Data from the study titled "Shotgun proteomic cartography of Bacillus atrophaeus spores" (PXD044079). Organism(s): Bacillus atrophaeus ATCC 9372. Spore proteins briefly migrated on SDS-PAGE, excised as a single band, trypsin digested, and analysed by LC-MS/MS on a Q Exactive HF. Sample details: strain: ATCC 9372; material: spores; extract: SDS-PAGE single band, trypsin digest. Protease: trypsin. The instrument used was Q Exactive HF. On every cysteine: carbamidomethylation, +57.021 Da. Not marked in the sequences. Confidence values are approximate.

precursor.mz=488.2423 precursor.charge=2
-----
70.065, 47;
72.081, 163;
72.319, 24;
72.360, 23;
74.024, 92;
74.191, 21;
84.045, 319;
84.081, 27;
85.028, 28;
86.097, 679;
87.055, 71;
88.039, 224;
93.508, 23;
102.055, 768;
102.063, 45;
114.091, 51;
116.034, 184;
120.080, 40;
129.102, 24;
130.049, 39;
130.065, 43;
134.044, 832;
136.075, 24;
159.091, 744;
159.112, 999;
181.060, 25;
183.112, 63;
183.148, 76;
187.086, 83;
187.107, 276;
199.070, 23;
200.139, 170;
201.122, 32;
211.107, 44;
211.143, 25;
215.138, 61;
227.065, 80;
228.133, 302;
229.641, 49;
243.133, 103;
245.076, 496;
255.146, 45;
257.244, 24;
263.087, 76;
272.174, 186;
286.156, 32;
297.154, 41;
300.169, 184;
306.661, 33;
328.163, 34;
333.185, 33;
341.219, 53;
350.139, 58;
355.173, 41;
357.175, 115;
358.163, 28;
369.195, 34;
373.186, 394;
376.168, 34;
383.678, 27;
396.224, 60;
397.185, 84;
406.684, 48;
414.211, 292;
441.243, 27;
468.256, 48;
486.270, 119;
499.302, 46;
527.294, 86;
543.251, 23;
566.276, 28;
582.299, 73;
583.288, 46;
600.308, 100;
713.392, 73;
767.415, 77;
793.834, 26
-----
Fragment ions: 134.044 = y1, 263.087 = y2, 376.168 = y3, 187.107 = b2, 373.186 = b3, 486.270 = b4, 600.308 = b5, 713.392 = b6, 116.034 = y1-H2O, 245.076 = y2-H2O, 358.163 = y3-H2O, 355.173 = b3-H2O, 468.256 = b4-H2O, 582.299 = b5-H2O, 583.288 = b5-NH3, 159.112 = a2, 200.139 = int. IN-CO, 215.138 = int. LE-CO, 228.133 = int. IN, 243.133 = int. LE, 272.174 = int. WI-CO, 286.156 = int. VW, 300.169 = int. WI, 341.219 = int. INL, 357.175 = int. NLE, 414.211 = int. WIN, 527.294 = int. WINL, 72.081 = Imm-V, 84.045 = Imm-E-H2O, 86.097 = Imm-L/I, 87.055 = Imm-N, 88.039 = Imm-D, 102.055 = Imm-E, 159.091 = Imm-W
Top candidate: SVWINLED
ID confidence: secure
Lower-ranked matches: none found
Mods: none
Molecular formula: C44H66N10O15
Bond coverage: 6 of 7
Protein match: Aldehyde dehydrogenase (BATR1942_08325, A0ABM5LXD2)
Protein positions: 488-495
Species: Bacillus atrophaeus
Neutral mass: 974.470 Da